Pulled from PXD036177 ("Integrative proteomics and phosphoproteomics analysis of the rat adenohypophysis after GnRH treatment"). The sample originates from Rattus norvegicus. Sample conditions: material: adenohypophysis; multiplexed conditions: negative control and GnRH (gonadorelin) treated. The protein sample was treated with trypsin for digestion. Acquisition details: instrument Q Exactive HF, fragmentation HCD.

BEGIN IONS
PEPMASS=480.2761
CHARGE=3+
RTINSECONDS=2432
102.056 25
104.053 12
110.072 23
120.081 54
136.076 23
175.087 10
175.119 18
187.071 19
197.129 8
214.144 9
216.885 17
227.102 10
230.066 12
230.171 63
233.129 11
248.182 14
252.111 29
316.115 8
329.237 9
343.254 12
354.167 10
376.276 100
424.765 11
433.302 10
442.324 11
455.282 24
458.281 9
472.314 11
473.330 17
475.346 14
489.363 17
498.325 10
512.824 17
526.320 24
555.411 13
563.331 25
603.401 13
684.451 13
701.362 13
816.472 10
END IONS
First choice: [Acetyl]-SGEVPPNINIK[TMT6plex]
Confidence in the match: 99%
PTMs: acetylation on the N-terminus and a TMT 6/10/11-plex tag on K11; Theoretical neutral mass: 1437.8030 Da; Share of listed intensity explained: 35%; Bond coverage: 6 of 10; From protein: Sideroflexin-1 (Sfxn1, Q63965); Residues the ladder does not order: S1-G2, P5-I8
Identified fragments:
ion	m/z
a1	102.056
b2	187.071
tag ion	230.171
b3	316.115
y1	376.276
y2	489.363
y7++	512.824
y3	603.401